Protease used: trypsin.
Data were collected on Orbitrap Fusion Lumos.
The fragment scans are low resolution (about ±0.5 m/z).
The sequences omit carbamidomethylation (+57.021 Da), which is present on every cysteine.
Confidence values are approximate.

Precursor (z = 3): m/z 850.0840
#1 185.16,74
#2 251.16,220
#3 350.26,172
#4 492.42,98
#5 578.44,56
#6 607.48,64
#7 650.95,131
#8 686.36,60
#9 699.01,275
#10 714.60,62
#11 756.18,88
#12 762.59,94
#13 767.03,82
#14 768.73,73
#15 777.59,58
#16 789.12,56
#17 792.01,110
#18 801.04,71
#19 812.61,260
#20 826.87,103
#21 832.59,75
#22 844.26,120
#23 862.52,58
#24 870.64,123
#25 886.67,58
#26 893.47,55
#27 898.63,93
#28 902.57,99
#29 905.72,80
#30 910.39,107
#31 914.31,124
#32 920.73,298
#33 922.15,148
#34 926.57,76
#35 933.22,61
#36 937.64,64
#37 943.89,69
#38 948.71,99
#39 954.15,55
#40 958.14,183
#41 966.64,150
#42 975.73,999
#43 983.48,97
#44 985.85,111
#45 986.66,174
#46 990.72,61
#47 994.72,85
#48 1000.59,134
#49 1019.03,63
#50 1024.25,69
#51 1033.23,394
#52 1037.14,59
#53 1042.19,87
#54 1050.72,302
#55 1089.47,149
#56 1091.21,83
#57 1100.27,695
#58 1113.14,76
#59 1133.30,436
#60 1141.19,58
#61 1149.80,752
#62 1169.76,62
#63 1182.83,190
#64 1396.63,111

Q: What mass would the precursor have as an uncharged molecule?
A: 2547.230 Da, where the mass equals 3 times (m/z − 1.00728).

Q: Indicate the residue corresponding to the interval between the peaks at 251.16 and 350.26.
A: Delta = 99.10; match: valine (V) (residue mass 99.07).

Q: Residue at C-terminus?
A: Arginine, written R.

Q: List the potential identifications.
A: LHVVEKFLADGGSPDTCDEFRR (probable)

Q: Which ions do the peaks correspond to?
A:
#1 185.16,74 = unknown
#2 251.16,220 = b2
#3 350.26,172 = b3
#4 492.42,98 = y7²⁺
#5 578.44,56 = b5
#6 607.48,64 = y4
#7 650.95,131 = unknown
#8 686.36,60 = unknown
#9 699.01,275 = y12²⁺
#10 714.60,62 = unknown
#11 756.18,88 = y13²⁺
#12 762.59,94 = unknown
#13 767.03,82 = y20³⁺
#14 768.73,73 = unknown
#15 777.59,58 = unknown
#16 789.12,56 = unknown
#17 792.01,110 = y14²⁺
#18 801.04,71 = unknown
#19 812.61,260 = y21³⁺
#20 826.87,103 = unknown
#21 832.59,75 = unknown
#22 844.26,120 = p-H2O³⁺
#23 862.52,58 = unknown
#24 870.64,123 = unknown
#25 886.67,58 = unknown
#26 893.47,55 = unknown
#27 898.63,93 = unknown
#28 902.57,99 = unknown
#29 905.72,80 = unknown
#30 910.39,107 = unknown
#31 914.31,124 = b17²⁺
#32 920.73,298 = unknown
#33 922.15,148 = y16²⁺
#34 926.57,76 = unknown
#35 933.22,61 = unknown
#36 937.64,64 = unknown
#37 943.89,69 = unknown
#38 948.71,99 = b8-H2O
#39 954.15,55 = unknown
#40 958.14,183 = unknown
#41 966.64,150 = b8
#42 975.73,999 = unknown
#43 983.48,97 = y7
#44 985.85,111 = y17²⁺
#45 986.66,174 = unknown
#46 990.72,61 = unknown
#47 994.72,85 = unknown
#48 1000.59,134 = unknown
#49 1019.03,63 = unknown
#50 1024.25,69 = unknown
#51 1033.23,394 = unknown
#52 1037.14,59 = unknown
#53 1042.19,87 = unknown
#54 1050.72,302 = y18²⁺
#55 1089.47,149 = unknown
#56 1091.21,83 = y19-H2O²⁺
#57 1100.27,695 = y19²⁺
#58 1113.14,76 = unknown
#59 1133.30,436 = unknown
#60 1141.19,58 = unknown
#61 1149.80,752 = y20²⁺
#62 1169.76,62 = unknown
#63 1182.83,190 = unknown
#64 1396.63,111 = y12